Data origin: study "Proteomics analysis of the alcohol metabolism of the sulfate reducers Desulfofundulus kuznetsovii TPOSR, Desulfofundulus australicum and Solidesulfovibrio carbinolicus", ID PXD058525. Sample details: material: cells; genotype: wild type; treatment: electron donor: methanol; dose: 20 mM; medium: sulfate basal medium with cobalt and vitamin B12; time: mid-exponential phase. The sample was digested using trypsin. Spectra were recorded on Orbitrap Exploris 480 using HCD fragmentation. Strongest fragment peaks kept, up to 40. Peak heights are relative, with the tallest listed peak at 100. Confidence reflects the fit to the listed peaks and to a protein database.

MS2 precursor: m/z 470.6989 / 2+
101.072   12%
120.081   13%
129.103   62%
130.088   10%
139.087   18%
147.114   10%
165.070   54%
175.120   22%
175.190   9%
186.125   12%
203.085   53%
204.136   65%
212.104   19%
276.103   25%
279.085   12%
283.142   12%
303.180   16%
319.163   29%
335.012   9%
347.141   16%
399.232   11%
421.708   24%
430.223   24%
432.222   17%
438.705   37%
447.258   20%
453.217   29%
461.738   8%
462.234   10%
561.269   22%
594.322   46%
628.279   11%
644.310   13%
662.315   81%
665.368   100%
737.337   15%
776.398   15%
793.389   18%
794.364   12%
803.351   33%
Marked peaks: y1 +R at 175.120, y2 +Q at 303.180, y3 +E at 432.222, y4 +E at 561.269, y5 +T at 662.315, b2 +MM(ox) at 279.085, y5-H2O at 644.310, Imm-Q at 101.072
Putative peptide: MM(ox)TEEQR (possible); or M(ox)MTEEQR (possible)
Localization is not certain.
From protein: Uncharacterized protein (C3Y92_18505, A0A4P6HPB3) | Protein positions: 1-7 | Measured neutral mass: 939.383 Da